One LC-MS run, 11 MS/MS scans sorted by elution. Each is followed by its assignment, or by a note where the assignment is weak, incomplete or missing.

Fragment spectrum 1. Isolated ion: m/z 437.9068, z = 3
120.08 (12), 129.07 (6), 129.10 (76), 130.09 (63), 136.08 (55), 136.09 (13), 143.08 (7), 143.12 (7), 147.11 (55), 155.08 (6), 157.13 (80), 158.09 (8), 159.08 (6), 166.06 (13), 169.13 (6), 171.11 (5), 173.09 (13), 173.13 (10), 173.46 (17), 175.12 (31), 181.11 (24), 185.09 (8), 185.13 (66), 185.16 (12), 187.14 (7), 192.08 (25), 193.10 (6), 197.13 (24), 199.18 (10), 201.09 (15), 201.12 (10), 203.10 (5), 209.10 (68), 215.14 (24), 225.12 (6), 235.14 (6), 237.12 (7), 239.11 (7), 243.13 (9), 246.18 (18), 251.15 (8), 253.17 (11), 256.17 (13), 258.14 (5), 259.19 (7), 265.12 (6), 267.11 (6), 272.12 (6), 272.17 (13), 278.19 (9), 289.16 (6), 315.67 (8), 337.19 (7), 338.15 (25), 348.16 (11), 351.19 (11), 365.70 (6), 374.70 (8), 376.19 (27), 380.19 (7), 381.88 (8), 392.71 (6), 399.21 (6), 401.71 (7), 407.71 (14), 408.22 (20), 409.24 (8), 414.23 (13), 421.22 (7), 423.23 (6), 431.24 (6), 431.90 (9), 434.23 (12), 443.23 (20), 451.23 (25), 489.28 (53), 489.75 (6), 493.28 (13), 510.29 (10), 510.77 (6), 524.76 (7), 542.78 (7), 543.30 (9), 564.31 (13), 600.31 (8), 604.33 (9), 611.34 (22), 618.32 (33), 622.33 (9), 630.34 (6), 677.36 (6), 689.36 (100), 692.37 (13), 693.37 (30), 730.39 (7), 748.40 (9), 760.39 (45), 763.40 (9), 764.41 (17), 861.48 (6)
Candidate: AHE[Methyl]VLHTTYVK - 40%
Peak assignments: y(1)-H2O+ 129.10 | y(1)-NH3+ 130.09 | imm Y 136.08 | y(1)+ 147.11 | a(2)+ 181.11 | b(2)+ 209.10 | y(2)+ 246.18 | b(6)++ 351.19 | y(6)-H2O++ 365.70 | y(6)++ 374.70 | int HE[Methyl]V 380.19 | b(7)-H2O++ 392.71 | b(7)++ 401.71 | y(3)+ 409.24 | y(10)+++ 414.23 | a(4)+ 423.23 | y(7)++ 431.24 | prec-H2O+++ 431.90 | b(8)-H2O++ 443.23 | b(4)+ 451.23 | y(4)+ 510.29 | b(9)-H2O++ 524.76 | y(9)-H2O++ 543.30 | b(5)+ 564.31 | y(5)+ 611.34 | y(6)-H2O+ 730.39 | y(6)+ 748.40 | y(7)+ 861.48

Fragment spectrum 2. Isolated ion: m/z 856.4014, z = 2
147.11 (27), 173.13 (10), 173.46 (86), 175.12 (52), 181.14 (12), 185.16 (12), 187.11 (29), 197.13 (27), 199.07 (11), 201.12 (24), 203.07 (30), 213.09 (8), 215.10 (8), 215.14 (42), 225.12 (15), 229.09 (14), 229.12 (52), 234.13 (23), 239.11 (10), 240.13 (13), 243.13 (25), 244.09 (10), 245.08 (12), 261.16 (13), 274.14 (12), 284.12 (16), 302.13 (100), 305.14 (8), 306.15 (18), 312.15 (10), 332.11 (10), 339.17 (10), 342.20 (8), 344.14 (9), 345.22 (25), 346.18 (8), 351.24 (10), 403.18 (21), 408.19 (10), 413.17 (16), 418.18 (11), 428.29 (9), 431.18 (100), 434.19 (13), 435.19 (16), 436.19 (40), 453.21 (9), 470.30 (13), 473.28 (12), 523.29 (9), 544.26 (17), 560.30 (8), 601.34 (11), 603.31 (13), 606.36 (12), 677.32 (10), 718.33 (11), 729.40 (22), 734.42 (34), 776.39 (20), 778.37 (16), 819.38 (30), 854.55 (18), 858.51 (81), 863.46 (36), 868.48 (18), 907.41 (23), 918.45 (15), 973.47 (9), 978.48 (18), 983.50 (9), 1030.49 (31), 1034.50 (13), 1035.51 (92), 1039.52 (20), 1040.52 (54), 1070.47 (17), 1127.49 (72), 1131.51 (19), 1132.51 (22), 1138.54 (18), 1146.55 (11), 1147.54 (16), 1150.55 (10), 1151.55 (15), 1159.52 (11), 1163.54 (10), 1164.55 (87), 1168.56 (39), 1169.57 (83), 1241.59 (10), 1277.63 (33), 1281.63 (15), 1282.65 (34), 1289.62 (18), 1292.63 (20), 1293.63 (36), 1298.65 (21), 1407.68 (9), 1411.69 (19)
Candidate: ELNNLGYETTTENGR with an M+1 precursor - 90%
Molecular formula: C70H111N21O29 | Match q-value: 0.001
Peak assignments: y(1)+ 175.12 | a(2)+ 215.14 | b(2)-H2O+ 225.12 | b(2)+ 243.13 | b(3)-H2O+ 339.17 | y(3)+ 346.18 | b(4)-H2O+ 453.21 | y(6)+ 677.32 | y(7)+ 778.37 | y(8)+ 907.41 | y(9)+ 1070.47 | y(10)+ 1127.49

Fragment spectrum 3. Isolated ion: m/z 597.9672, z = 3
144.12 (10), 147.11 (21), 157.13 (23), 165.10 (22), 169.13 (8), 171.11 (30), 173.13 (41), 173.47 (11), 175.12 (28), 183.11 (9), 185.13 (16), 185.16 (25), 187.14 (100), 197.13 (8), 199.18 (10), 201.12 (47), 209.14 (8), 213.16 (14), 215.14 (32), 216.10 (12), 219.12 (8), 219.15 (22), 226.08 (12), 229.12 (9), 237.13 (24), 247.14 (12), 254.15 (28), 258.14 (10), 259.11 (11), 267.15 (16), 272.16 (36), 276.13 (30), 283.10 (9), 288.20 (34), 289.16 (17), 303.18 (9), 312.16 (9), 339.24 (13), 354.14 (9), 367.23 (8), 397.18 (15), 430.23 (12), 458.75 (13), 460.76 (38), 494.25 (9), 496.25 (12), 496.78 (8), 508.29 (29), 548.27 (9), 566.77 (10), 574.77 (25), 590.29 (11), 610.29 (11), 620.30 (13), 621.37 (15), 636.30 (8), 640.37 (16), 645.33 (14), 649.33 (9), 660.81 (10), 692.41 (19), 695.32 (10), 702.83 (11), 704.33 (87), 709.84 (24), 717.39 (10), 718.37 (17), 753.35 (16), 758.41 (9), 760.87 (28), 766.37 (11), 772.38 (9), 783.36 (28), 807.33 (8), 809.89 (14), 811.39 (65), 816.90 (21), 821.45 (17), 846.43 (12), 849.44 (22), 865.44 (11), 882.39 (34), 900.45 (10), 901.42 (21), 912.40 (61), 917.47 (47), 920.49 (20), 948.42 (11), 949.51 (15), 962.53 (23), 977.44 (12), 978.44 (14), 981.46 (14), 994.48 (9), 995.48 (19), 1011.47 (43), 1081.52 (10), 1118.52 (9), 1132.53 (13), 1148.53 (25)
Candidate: GITISTSHVE[Methyl]YETANR - 30%
Peak assignments: b(2)+ 171.11 | y(1)+ 175.12 | b(3)-H2O+ 254.15 | b(3)+ 272.16 | y(2)+ 289.16 | b(4)-H2O+ 367.23 | y(9)++ 566.77 | y(5)+ 590.29 | y(10)++ 610.29 | y(11)++ 660.81 | y(12)-H2O++ 695.32 | y(12)++ 704.33 | y(6)+ 753.35 | y(13)++ 760.87 | y(14)++ 811.39 | y(8)+ 995.48 | y(9)+ 1132.53

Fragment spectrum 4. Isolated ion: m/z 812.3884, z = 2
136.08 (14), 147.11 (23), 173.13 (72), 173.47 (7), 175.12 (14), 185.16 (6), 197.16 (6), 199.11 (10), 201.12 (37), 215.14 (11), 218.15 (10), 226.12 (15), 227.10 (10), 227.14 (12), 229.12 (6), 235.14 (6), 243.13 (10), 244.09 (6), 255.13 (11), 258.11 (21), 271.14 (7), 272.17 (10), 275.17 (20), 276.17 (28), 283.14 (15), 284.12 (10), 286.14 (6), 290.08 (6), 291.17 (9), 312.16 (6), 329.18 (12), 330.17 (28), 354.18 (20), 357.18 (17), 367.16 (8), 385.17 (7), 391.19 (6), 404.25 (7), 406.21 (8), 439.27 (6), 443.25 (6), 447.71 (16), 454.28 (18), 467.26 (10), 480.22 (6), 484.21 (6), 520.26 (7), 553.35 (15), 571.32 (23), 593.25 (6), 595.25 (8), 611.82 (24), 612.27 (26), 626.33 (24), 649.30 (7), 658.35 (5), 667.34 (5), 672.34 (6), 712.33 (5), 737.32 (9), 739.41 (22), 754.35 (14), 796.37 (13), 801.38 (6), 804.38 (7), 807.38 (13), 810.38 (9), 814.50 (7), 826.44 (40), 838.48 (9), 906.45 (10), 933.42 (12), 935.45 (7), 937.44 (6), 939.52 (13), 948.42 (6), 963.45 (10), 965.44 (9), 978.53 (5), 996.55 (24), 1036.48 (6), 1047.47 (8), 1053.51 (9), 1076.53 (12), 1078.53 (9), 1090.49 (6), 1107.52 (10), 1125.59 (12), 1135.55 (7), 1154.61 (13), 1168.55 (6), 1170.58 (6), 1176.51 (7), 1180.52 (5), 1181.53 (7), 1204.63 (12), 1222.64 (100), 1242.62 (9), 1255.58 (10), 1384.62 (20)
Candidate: SIELE[Methyl]NQFENMGAK - 85%
Molecular formula: C69H110N18O25S | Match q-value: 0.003
Peak assignments: y(1)+ 147.11 | a(2)+ 173.13 | b(2)+ 201.12 | y(2)+ 218.15 | y(3)+ 275.17 | b(3)-H2O+ 312.16 | b(3)+ 330.17 | y(4)+ 406.21 | b(4)+ 443.25 | y(5)+ 520.26 | y(6)+ 649.30 | y(12)++ 712.33 | y(7)+ 796.37 | y(10)+ 1181.53

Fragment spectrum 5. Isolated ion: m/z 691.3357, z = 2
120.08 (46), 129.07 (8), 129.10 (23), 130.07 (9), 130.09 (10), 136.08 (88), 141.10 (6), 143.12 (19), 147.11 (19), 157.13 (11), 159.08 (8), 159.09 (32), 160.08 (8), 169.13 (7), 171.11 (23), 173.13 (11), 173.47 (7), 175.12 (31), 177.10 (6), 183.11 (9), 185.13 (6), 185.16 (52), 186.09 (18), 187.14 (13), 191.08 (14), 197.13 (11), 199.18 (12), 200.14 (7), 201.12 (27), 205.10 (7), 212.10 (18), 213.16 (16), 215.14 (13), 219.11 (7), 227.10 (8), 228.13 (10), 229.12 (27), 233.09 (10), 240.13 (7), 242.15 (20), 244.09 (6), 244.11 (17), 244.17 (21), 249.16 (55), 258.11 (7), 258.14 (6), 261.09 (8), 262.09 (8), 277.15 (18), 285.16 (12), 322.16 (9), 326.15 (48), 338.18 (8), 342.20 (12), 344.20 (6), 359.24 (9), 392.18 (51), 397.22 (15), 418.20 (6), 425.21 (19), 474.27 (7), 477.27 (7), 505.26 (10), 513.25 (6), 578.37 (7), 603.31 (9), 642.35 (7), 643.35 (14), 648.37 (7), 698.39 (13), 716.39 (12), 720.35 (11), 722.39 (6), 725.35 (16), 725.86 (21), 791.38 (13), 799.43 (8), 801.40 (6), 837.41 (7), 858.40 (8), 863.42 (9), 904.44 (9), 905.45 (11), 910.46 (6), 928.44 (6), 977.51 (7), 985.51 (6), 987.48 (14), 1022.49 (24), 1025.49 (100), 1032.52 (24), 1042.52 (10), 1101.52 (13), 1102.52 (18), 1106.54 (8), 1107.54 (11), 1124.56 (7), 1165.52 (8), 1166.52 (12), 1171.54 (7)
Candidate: GTGNWM[Oxidation]LEDAIR with an M+3 precursor - 70%
Peak assignments: b(2)+ 159.08 | imm W 159.09 | y(1)+ 175.12 | y(3)+ 359.24 | y(4)+ 474.27 | y(5)+ 603.31 | y(6)+ 716.39 | y(7)-CH4SO+ 799.43 | y(7)+ 863.42 | y(8)-CH4SO+ 985.51

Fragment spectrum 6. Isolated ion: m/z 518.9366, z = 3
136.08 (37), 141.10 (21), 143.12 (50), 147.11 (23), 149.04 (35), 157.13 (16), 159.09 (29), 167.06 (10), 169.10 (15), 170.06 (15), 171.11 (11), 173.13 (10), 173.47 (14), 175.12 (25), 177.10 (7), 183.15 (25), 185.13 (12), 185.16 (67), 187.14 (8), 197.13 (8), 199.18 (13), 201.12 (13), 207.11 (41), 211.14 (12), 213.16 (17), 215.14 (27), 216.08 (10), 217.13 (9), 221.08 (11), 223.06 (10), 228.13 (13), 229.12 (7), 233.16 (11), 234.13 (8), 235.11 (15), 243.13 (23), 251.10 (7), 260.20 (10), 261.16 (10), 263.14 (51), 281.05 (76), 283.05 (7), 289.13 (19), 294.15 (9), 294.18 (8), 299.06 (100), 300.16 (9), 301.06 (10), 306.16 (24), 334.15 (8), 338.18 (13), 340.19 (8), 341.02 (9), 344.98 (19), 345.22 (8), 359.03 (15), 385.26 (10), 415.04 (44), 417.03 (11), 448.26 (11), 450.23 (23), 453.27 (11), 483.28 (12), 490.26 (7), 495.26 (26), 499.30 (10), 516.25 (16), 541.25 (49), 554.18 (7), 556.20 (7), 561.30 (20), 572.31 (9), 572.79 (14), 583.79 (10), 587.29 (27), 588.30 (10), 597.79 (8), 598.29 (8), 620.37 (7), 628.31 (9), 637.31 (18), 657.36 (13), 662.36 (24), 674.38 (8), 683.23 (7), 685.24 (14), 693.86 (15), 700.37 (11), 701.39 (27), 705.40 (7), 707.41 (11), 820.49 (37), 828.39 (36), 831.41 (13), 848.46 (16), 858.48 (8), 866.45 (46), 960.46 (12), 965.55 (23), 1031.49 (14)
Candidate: APLQ[Deamidated]LAEMLHSTSR - 90%
Molecular formula: C66H111N19O22S | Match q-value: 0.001
Peak assignments: a(2)+ 141.10 | b(2)+ 169.10 | y(1)+ 175.12 | y(5)++ 294.15 | y(4)+ 450.23 | y(13)+++ 495.26 | y(9)++ 516.25 | y(10)++ 572.79 | y(5)+ 587.29 | y(11)-H2O++ 628.31 | y(11)++ 637.31 | y(12)++ 693.86 | y(6)+ 700.37 | y(7)+ 831.41 | y(8)+ 960.46 | y(9)+ 1031.49

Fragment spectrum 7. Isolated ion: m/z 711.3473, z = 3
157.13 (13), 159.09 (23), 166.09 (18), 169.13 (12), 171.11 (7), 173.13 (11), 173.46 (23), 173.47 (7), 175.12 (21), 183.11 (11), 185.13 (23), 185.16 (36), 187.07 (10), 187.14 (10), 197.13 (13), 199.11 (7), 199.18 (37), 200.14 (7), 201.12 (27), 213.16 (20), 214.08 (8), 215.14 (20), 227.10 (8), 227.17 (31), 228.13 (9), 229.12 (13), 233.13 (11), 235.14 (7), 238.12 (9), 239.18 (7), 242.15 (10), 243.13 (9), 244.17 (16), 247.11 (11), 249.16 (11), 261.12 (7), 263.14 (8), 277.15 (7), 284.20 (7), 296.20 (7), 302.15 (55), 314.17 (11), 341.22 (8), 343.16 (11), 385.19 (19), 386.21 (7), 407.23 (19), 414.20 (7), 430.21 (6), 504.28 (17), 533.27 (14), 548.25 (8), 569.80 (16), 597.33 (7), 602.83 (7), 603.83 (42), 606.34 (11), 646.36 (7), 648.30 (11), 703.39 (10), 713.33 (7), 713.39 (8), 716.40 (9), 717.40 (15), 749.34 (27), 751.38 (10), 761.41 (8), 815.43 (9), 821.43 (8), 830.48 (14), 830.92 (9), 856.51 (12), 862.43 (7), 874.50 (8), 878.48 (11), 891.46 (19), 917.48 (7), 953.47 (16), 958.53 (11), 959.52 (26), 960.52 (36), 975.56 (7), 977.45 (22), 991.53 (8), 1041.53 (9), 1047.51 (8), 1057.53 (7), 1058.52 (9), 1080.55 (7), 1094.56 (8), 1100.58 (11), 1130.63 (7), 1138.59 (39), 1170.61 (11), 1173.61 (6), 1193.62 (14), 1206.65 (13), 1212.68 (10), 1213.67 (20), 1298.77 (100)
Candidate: unassigned

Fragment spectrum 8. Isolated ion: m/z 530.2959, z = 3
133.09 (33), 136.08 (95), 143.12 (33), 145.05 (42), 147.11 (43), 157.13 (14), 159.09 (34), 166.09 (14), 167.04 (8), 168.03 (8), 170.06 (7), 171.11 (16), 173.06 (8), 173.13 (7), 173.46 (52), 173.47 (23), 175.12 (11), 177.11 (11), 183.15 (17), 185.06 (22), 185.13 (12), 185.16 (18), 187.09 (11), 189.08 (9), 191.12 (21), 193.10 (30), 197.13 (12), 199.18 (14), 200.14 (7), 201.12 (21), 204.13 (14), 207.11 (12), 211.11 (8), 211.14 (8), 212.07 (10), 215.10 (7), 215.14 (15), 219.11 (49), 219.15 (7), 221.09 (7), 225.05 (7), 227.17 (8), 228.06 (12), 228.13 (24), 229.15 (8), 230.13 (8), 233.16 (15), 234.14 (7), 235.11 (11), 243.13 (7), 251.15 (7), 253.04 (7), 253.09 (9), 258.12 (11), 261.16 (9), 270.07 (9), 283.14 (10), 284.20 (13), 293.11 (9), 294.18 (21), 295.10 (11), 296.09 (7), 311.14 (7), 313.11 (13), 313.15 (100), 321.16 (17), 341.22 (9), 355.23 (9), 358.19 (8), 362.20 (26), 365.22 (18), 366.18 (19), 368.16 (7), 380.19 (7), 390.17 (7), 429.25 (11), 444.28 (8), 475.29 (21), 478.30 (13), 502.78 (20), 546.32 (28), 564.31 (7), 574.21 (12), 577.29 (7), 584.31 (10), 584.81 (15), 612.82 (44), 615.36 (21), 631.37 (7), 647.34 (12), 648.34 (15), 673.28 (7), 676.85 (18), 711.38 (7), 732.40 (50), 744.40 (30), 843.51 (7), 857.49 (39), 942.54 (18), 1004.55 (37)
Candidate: AVIAYEPIWAIGTGK - 99%
Molecular formula: C76H117N17O20 | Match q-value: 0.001 | Specificity: one end was not made by the enzyme
Peak assignments: imm Y 136.08 | a(2)+ 143.12 | y(1)+ 147.11 | imm W 159.09 | b(2)+ 171.11 | y(2)+ 204.13 | b(3)+ 284.20 | b(4)+ 355.23 | y(7)-NH3++ 358.19 | y(4)+ 362.20 | int YEP 390.17 | y(5)+ 475.29 | y(6)+ 546.32 | b(6)+ 647.34 | y(7)+ 732.40 | y(9)+ 942.54

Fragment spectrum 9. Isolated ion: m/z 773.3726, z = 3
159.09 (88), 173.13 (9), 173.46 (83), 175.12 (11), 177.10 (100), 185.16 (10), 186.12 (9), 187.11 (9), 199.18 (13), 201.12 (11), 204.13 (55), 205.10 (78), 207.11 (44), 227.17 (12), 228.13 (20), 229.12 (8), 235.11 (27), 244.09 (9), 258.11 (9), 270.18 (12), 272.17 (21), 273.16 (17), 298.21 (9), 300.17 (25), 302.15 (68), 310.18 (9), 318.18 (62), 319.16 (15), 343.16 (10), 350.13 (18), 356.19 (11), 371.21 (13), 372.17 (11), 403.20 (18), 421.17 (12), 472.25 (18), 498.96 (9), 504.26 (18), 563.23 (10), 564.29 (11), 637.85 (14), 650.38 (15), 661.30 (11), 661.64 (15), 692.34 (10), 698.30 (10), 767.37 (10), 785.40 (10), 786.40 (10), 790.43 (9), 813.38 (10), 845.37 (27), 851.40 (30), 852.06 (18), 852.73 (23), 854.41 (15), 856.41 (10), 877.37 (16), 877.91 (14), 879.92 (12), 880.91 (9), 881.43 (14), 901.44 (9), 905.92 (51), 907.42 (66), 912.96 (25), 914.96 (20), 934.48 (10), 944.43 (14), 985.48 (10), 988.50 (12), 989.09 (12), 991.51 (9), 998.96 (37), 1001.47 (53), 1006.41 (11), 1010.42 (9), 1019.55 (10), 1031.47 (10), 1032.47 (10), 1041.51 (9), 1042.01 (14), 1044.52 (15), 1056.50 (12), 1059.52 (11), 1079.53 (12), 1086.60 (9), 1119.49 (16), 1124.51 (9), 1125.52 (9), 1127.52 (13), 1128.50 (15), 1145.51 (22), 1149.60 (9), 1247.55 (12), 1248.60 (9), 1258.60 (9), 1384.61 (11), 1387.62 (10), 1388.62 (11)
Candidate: YADAAPMLHEMADLHNILYK with an M+2 precursor - 35%
Peak assignments: a(2)+ 207.11 | b(2)+ 235.11 | y(2)+ 310.18 | b(3)+ 350.13 | b(4)+ 421.17 | y(15)++ 912.96 | y(18)++ 1041.51 | y(18)++ M+1 1042.01 | y(9)+ 1086.60

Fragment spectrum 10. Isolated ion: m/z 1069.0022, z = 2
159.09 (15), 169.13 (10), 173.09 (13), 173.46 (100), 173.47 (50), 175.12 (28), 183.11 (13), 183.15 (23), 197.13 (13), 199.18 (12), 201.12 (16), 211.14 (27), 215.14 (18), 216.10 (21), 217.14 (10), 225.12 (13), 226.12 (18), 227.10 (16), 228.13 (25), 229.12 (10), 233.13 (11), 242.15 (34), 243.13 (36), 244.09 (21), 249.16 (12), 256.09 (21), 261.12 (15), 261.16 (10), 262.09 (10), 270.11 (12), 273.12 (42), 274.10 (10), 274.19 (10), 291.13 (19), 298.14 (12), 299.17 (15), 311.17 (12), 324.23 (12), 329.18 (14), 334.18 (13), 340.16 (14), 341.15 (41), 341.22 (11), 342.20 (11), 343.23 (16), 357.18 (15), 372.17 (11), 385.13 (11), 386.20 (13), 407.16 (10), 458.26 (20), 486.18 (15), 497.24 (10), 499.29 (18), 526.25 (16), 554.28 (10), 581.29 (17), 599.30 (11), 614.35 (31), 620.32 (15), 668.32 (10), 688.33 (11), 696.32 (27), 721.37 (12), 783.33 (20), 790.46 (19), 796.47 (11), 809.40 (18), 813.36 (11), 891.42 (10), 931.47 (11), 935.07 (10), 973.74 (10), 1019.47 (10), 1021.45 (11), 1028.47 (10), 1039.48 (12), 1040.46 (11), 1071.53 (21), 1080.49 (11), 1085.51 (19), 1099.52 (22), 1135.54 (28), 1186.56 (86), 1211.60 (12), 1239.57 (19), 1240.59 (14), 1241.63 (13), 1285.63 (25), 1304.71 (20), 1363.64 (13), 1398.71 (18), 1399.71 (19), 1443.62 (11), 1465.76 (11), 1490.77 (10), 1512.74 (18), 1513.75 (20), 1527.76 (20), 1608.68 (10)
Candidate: ELLNEYEFPGDDTPIIQGS - 90%
Molecular formula: C95H141N21O35 | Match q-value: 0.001 | Specificity: one end was not made by the enzyme
Peak assignments: a(2)+ 215.14 | b(2)-H2O+ 225.12 | b(2)+ 243.13 | y(3)-H2O+ 273.12 | y(3)-NH3+ 274.10 | y(3)+ 291.13 | y(4)-H2O+ 386.20 | y(5)-H2O+ 499.29 | b(5)-H2O+ 581.29 | b(5)+ 599.30 | y(6)+ 614.35 | b(8)-NH3+ 1021.45 | y(11)+ 1099.52 | b(9)+ 1135.54

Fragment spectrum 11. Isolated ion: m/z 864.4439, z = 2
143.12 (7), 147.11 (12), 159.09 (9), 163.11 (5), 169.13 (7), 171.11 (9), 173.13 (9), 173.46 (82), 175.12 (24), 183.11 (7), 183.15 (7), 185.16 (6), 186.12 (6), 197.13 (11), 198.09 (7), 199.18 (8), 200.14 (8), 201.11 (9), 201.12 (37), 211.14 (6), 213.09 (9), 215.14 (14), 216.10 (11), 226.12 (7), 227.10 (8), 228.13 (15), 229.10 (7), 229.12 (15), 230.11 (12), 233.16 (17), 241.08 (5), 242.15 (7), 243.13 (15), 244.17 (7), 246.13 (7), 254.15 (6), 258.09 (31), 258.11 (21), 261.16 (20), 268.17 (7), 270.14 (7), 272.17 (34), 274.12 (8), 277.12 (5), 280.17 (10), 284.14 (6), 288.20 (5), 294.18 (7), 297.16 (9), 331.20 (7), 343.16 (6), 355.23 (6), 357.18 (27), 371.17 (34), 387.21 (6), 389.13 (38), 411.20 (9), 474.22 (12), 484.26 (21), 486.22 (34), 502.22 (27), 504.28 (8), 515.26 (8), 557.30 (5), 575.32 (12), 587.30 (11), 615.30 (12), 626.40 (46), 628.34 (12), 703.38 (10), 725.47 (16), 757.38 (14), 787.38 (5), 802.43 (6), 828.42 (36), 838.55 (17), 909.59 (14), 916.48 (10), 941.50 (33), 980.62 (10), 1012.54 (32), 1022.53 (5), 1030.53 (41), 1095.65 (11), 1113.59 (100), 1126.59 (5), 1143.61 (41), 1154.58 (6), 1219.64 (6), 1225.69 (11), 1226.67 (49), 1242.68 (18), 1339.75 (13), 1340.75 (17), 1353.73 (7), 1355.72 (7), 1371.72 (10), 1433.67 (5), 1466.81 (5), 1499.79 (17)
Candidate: MPC[Carbamidomethyl]LITALGE[Methyl]LNEPR - 70%
Peak assignments: y(1)+ 175.12 | a(2)+ 201.11 | b(2)+ 229.10 | int ALG 242.15 | y(2)+ 272.17 | int LNE 357.18 | int PC[Carbamidomethyl]L 371.17 | int C[Carbamidomethyl]LI 387.21 | b(3)+ 389.13 | a(4)+ 474.22 | int PC[Carbamidomethyl]LI 484.26 | b(4)+ 502.22 | y(4)+ 515.26 | y(10)++ 557.30 | a(5)+ 587.30 | b(5)+ 615.30 | y(5)+ 628.34 | b(7)+ 787.38 | y(7)+ 828.42 | y(8)+ 941.50 | y(9)+ 1012.54 | y(10)+ 1113.59 | y(11)+ 1226.67 | y(12)+ 1339.75 | y(12)+ M+1 1340.75 | y(13)+ 1499.79

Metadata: Digested with trypsin. Precursors were fragmented using HCD; instrument: Orbitrap Fusion.